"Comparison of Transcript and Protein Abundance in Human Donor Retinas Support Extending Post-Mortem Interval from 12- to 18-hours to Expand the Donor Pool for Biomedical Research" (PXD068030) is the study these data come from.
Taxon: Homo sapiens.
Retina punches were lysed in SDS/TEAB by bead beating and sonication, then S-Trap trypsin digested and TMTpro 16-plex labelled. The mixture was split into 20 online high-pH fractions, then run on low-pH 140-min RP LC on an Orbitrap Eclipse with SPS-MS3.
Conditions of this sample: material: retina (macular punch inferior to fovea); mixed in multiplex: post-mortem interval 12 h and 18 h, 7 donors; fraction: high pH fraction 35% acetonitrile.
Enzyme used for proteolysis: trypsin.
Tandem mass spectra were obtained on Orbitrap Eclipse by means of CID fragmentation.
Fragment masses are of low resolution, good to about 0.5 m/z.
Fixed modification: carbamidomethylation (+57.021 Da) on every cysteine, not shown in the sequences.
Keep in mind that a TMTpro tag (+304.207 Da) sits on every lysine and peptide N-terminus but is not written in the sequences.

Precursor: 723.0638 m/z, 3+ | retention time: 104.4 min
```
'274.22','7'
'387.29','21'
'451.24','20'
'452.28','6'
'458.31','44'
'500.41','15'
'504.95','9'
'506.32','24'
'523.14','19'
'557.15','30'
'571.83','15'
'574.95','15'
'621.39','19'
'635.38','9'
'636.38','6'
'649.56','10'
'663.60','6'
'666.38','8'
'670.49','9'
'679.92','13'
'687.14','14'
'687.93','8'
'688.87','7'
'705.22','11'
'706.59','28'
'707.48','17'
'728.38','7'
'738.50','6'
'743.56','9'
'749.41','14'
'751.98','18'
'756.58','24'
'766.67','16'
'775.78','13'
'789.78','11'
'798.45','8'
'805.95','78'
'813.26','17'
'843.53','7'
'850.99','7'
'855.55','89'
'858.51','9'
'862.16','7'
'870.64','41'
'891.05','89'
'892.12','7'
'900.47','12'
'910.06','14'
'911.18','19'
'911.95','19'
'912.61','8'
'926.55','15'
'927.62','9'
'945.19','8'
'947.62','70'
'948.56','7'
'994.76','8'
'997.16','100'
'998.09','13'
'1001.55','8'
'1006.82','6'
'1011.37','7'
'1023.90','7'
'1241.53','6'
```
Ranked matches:
1) GTLCSMGMVQQLVALVR [90%]
Mods: only the fixed ones | Precursor mass error: +2.2 ppm | Matched intensity: 52% | Backbone bonds with an ion: 10 of 16 | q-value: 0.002 | Protein match: Hsp70-binding protein 1 (HSPBP1, Q9NZL4)
Peak assignments: 274.22 -> y2; 387.29 -> y3; 458.31 -> y4; 557.15 -> y5; 571.83 -> b8 2+; 621.39 -> b9 2+; 670.49 -> y6; 749.41 -> b11 2+; 798.45 -> y7; 805.95 -> b12 2+; 855.55 -> b13 2+; 891.05 -> b14 2+; 926.55 -> y8; 927.62 -> y8 isotope; 947.62 -> b15 2+; 997.16 -> b16 2+; 1011.37 -> b7; 1241.53 -> b9